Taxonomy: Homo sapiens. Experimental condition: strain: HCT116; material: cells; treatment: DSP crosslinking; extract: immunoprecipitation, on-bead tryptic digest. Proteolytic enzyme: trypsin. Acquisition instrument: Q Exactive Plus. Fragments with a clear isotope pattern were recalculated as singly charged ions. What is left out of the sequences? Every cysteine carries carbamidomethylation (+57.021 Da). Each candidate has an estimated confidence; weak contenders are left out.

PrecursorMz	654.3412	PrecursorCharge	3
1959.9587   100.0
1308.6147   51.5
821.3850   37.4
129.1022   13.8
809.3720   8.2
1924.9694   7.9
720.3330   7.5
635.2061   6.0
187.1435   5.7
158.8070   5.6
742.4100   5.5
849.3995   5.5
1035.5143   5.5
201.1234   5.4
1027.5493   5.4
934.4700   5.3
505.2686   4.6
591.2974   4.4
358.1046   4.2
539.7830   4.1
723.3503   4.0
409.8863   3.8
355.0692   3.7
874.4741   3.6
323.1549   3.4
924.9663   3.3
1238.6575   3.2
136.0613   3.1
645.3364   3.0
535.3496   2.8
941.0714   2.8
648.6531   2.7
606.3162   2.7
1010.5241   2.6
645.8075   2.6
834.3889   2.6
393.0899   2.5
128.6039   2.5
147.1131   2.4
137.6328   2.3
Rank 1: LGINKTDPSTLTEEEVSK
Reliability: highly likely
Mass error: +0.9 ppm
Taxon: Homo sapiens
Precursor neutral mass: 1960.002 Da
Residues whose order the peaks leave open: L1-D7, P8-S9, E14-S17
Annotated peaks:
1959.9587   100.0 unknown
1308.6147   51.5 unknown
821.3850   37.4 y7
129.1022   13.8 y1-H2O
809.3720   8.2 unknown
1924.9694   7.9 unknown
720.3330   7.5 y6
635.2061   6.0 unknown
187.1435   5.7 unknown
158.8070   5.6 unknown
742.4100   5.5 b7
849.3995   5.5 unknown
1035.5143   5.5 y9
201.1234   5.4 unknown
1027.5493   5.4 b10
934.4700   5.3 y8
505.2686   4.6 b10-H2O++
591.2974   4.4 y5
358.1046   4.2 unknown
539.7830   4.1 unknown
723.3503   4.0 unknown
409.8863   3.8 unknown
355.0692   3.7 unknown
874.4741   3.6 unknown
323.1549   3.4 unknown
924.9663   3.3 unknown
1238.6575   3.2 unknown
136.0613   3.1 unknown
645.3364   3.0 unknown
535.3496   2.8 unknown
941.0714   2.8 unknown
648.6531   2.7 p-NH3+++
606.3162   2.7 unknown
1010.5241   2.6 b10-NH3
645.8075   2.6 unknown
834.3889   2.6 unknown
393.0899   2.5 unknown
128.6039   2.5 unknown
147.1131   2.4 y1
137.6328   2.3 unknown